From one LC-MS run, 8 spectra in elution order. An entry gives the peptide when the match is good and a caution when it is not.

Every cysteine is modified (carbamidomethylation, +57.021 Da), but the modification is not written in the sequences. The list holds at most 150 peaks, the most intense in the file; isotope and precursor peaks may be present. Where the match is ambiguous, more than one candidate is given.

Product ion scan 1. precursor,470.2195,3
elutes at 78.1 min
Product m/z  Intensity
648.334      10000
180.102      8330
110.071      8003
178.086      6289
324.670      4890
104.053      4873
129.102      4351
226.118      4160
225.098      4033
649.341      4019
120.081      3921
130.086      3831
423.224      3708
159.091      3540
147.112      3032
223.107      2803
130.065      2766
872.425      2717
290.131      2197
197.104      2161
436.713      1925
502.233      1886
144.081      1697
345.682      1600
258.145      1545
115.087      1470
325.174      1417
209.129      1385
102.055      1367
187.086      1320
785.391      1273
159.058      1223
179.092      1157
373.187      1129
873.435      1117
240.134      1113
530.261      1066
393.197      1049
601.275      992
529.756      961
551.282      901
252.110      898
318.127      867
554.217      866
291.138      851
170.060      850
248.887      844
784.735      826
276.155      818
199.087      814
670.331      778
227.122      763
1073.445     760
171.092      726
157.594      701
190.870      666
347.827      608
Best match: EAKEQQASMEEK at M+1 (55%)
Peaks accounted for: {"147.112": "y1", "276.155": "y2", "785.391": "b7", "393.197": "b7^2", "872.425": "b8", "436.713": "b8^2", "502.233": "b9^2", "129.102": "y1-H2O", "130.086": "y1-NH3", "258.145": "y2-H2O", "102.055": "a1", "104.053": "M immonium", "873.435": "b8 13C"}

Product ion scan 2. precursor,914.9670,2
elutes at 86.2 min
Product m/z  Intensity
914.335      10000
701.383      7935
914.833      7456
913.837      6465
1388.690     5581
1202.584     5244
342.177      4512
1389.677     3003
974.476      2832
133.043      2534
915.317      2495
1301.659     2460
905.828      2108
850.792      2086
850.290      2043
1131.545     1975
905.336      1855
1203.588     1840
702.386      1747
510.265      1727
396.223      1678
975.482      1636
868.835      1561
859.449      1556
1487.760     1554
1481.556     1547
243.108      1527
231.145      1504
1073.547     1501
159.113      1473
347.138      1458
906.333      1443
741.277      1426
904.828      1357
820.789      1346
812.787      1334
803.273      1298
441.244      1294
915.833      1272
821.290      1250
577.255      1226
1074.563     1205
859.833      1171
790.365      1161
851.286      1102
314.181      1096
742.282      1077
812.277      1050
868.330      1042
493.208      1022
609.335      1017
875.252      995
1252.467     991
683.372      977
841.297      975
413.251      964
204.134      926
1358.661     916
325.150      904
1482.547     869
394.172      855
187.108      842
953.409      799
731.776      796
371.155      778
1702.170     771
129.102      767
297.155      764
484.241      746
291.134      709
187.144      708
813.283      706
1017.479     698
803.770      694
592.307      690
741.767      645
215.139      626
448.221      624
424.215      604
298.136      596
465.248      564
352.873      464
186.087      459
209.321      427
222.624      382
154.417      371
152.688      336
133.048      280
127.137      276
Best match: VGGQVSVEVDSAPGTDLAK (90%)
Modifications: none
Peaks accounted for: {"701.383": "y7", "859.449": "y9", "974.476": "y10", "1073.547": "y11", "1202.584": "y12", "1301.659": "y13", "1388.690": "y14", "1487.760": "y15", "342.177": "b4", "441.244": "b5", "683.372": "y7-H2O", "325.150": "b4-NH3", "424.215": "b5-NH3", "510.265": "b6-H2O", "609.335": "b7-H2O", "129.102": "a2", "314.181": "a4", "413.251": "a5", "159.113": "internal VS-CO", "186.087": "internal GQ", "187.108": "internal VS", "243.108": "internal GGQ", "371.155": "internal DSAP", "484.241": "internal PGTDL", "702.386": "y7 13C", "975.482": "y10 13C", "1203.588": "y12 13C"}

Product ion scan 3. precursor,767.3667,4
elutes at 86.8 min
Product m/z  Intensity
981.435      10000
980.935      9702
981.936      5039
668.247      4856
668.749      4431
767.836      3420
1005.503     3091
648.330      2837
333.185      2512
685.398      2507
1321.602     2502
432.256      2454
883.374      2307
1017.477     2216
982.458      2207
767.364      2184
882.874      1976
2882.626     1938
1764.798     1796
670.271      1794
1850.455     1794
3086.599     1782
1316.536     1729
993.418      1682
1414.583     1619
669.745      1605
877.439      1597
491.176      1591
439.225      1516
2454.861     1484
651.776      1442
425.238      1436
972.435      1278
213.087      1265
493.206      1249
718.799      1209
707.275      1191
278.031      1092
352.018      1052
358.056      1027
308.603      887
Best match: STSKSIMAAAGVPVVEGYHGEDQSDQCLK at M+2 (90%)
Modifications: only the fixed ones
Peaks accounted for: {"993.418": "y8", "1316.536": "y11", "882.874": "y15^2", "980.935": "y17^2", "877.439": "b9", "439.225": "b9^2", "1005.503": "b11", "648.330": "b20^3", "972.435": "y17-NH3^2", "425.238": "internal PVVE", "883.374": "y15^2 13C", "981.435": "y17^2 13C", "981.936": "y17^2 13C2"}

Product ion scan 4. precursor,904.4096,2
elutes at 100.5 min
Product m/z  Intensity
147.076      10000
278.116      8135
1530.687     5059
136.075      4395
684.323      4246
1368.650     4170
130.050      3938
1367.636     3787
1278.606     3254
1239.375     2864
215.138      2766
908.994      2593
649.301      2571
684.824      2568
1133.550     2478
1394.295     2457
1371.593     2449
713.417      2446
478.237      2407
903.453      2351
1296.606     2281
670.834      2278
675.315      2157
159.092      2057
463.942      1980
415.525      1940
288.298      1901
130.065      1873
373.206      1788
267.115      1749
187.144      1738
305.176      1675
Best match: E[-18.0106]THKPLGDWSYAYMQ (60%); ETHKPLGD[-18.0106]WSYAYMQ (15%); ET[-18.0106]HKPLGDWSYAYMQ (15%)
Peaks accounted for under the best match: {"147.076": "y1", "278.116": "y2", "478.237": "b4", "373.206": "b7^2", "1133.550": "b10", "1296.606": "b11", "1367.636": "b12", "684.323": "b12^2", "1530.687": "b13", "130.050": "y1-NH3", "1278.606": "b11-H2O", "675.315": "b12-H2O^2", "136.075": "Y immonium", "159.092": "W immonium", "684.824": "b12^2 13C", "1368.650": "b12 13C"}

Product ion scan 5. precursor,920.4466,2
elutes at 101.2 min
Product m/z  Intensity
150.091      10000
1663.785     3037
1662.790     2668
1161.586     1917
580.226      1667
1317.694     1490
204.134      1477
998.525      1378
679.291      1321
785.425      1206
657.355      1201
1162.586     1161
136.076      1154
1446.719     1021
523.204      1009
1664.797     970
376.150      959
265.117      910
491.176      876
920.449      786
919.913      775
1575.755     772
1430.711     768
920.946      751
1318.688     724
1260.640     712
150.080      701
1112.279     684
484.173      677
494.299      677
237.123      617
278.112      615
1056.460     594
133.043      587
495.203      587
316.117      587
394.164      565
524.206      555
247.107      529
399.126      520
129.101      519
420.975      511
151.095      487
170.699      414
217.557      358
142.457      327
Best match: none found

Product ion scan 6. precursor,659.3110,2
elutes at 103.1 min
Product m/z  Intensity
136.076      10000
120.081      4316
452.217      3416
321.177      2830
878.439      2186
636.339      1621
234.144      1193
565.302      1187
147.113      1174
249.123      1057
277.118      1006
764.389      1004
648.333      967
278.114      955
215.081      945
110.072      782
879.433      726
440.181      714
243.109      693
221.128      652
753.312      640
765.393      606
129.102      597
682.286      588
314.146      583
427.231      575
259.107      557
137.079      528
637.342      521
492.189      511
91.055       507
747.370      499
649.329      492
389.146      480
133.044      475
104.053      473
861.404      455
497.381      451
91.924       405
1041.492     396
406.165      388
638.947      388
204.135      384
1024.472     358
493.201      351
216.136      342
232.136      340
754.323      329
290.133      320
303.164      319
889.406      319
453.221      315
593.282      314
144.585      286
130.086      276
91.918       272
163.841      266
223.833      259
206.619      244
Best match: [+27.9949]-TFYNQAIMSSK (85%)
Modifications: formylation on the N-terminus
Peaks accounted for: {"147.113": "y1", "234.144": "y2", "321.177": "y3", "452.217": "y4", "565.302": "y5", "636.339": "y6", "764.389": "y7", "878.439": "y8", "277.118": "b2", "440.181": "b3", "682.286": "b5", "753.312": "b6", "129.102": "y1-H2O", "130.086": "y1-NH3", "216.136": "y2-H2O", "303.164": "y3-H2O", "747.370": "y7-NH3", "1024.472": "y9-NH3", "259.107": "b2-H2O", "249.123": "a2", "243.109": "internal NQ", "278.114": "internal YN", "314.146": "internal NQA", "427.231": "internal NQAI", "104.053": "M immonium", "120.081": "F immonium", "136.076": "Y immonium", "137.079": "Y immonium 13C", "453.221": "y4 13C", "637.342": "y6 13C", "765.393": "y7 13C"}

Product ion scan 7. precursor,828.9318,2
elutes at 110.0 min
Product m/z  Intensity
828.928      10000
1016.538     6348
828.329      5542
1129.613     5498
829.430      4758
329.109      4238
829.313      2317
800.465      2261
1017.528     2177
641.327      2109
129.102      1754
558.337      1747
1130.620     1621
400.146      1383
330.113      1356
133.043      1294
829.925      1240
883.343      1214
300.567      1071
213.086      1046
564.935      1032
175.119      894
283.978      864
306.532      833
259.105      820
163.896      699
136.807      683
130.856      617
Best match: [+27.9949]-DANAKLSELEAALQR (90%)
Modifications: formylation on the N-terminus
Peaks accounted for: {"175.119": "y1", "558.337": "y5", "800.465": "y7", "1016.538": "y9", "1129.613": "y10", "329.109": "b3", "400.146": "b4", "641.327": "b6", "828.928": "precursor^2", "330.113": "b3 13C", "829.430": "precursor^2 13C", "829.925": "precursor^2 13C2", "1130.620": "y10 13C"}

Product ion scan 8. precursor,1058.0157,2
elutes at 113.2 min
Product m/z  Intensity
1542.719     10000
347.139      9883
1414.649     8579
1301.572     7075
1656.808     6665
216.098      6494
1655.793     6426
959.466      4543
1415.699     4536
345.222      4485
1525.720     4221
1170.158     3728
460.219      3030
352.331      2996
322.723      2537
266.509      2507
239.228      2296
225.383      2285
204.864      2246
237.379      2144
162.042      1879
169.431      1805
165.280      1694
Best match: TNMLLQLD[-18.0106]GSTPICEDIGR (60%); TNMLLQLDGST[-18.0106]PICEDIGR (15%); TNMLLQLDGS[-18.0106]TPICEDIGR (10%)
Peaks accounted for under the best match: {"345.222": "y3", "959.466": "y8", "1301.572": "y12", "1414.649": "y13", "1542.719": "y14", "216.098": "b2", "347.139": "b3", "460.219": "b4", "1655.793": "b15", "1525.720": "y14-NH3", "1656.808": "b15 13C"}

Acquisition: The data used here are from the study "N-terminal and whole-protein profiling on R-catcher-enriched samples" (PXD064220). Taxon: Homo sapiens. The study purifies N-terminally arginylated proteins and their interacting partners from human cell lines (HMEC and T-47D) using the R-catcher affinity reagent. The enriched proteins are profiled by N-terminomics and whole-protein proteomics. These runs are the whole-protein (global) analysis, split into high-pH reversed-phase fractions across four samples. Recorded for this sample: material: cell line lysate, R-catcher-enriched proteins; treatment: R-catcher pull-down (N-terminal arginylation binder); extract: whole-protein tryptic digest, high-pH RPLC fractionated; fraction: high-pH fraction 06. The enzyme used for digestion was trypsin. Mass spectrometer Q Exactive, fragmentation HCD.